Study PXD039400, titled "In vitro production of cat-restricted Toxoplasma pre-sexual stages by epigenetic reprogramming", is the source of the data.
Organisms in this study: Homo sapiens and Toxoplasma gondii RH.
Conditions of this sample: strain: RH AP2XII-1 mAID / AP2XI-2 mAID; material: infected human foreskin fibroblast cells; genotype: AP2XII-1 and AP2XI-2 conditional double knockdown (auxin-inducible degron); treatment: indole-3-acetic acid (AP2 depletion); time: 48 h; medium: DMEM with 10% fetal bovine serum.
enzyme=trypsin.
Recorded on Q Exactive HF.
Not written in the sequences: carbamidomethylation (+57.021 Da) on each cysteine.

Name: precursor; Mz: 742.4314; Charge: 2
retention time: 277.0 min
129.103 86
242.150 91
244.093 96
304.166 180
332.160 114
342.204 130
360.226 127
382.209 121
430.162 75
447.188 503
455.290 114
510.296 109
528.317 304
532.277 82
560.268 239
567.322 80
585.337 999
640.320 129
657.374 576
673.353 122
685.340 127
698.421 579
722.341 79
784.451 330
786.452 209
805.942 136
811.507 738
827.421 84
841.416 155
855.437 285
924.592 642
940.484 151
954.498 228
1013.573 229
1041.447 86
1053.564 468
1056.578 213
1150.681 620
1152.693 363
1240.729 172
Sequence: W(+31.99)IDLLLLGPAGVGK
Est. probability: 0.90
Close rivals: n/a
Formula: C70H114N16O19
Precursor error: +2.4 ppm
Matched intensity: 56%
Bond coverage: 8 of 13
From protein: Myosin F (BN1205_029490, B9QML2)
Organism: Toxoplasma gondii
Fragment annotation:
| m/z | ion |
|---|---|
| 129.103 | y1-H2O |
| 304.166 | a2 |
| 332.160 | b2 |
| 342.204 | internal IDL |
| 360.226 | y4 |
| 382.209 | internal PAGVG |
| 447.188 | b3 |
| 455.290 | internal IDLL |
| 528.317 | y6 |
| 532.277 | a4 |
| 560.268 | b4 |
| 585.337 | y7 |
| 673.353 | b5 |
| 698.421 | y8 |
| 786.452 | b6 |
| 811.507 | y9 |
| 924.592 | y10 |
| 1152.693 | y12 |